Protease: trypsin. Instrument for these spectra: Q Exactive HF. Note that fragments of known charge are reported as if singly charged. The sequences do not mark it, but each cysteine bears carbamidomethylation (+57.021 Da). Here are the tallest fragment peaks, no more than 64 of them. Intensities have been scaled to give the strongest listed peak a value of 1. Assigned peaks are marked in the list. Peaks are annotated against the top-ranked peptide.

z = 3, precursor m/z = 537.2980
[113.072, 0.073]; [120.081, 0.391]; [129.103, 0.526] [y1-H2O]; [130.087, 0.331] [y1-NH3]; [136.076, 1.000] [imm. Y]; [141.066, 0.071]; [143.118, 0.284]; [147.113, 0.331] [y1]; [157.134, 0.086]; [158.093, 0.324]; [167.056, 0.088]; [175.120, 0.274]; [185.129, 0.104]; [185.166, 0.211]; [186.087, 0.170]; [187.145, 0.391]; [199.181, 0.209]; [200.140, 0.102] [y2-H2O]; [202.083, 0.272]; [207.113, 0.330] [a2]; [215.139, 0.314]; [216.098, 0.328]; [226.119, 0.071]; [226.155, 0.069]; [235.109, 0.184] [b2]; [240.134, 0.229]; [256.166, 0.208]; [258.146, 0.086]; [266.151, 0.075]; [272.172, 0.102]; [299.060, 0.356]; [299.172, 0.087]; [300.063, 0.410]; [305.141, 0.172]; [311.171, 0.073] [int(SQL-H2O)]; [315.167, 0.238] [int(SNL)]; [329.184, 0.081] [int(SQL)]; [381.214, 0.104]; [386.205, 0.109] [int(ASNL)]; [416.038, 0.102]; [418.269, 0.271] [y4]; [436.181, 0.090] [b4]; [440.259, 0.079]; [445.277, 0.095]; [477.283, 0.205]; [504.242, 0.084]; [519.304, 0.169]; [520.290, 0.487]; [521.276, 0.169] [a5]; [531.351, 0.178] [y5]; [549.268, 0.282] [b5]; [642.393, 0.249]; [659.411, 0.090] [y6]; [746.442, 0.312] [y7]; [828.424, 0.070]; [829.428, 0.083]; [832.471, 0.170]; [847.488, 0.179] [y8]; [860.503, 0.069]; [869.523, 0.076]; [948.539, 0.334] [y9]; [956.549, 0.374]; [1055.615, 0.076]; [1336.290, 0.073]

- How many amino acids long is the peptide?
  15 amino acid residues.

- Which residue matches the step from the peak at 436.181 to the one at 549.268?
  It works out to 113.087, which fits leucine or isoleucine (L/I) (residue mass 113.084).

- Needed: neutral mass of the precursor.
  1608.872 Da, from (m/z − 1.00728) × 3.

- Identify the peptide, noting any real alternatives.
  YASNLITTSQLISAK - confident

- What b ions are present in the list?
  b2, b4 and b5.

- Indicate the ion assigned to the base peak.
  Ion: imm. Y. m/z: 136.076. Corresponds to the immonium ion of tyrosine.